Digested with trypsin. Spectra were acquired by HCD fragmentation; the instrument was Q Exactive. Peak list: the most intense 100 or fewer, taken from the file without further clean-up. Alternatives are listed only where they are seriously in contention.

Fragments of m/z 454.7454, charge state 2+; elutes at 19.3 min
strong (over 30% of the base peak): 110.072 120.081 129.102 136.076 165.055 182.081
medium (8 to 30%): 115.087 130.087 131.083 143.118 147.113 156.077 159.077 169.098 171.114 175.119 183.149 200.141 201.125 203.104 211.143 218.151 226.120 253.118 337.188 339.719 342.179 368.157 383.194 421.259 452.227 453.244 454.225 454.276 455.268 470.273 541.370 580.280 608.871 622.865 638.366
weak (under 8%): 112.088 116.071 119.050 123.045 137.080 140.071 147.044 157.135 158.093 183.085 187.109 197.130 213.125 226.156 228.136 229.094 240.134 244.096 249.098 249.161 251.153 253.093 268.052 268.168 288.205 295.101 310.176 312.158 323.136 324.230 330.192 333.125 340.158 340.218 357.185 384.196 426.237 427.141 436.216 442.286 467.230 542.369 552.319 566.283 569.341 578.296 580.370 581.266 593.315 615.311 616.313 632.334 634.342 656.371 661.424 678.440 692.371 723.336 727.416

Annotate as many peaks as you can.
136.076: Y immonium, 137.080: Y immonium M+1, 182.081: y1, 183.085: y1 M+1, 226.120: b2-17, 253.118: y2, 340.158: b3-17, 342.179: int. NNL, 357.185: b3, 470.273: b4, 552.319: b5-17, 569.341: b5, 638.366: b6-18, 656.371: b6, 727.416: b7

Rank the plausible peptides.
KNNLVSAY
Reliability: 99%
Other contenders: n/a

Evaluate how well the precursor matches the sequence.
The theoretical m/z is 454.7454, which gives an error of -0.1 ppm.

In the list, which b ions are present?
b3, b4, b5, b6 and b7.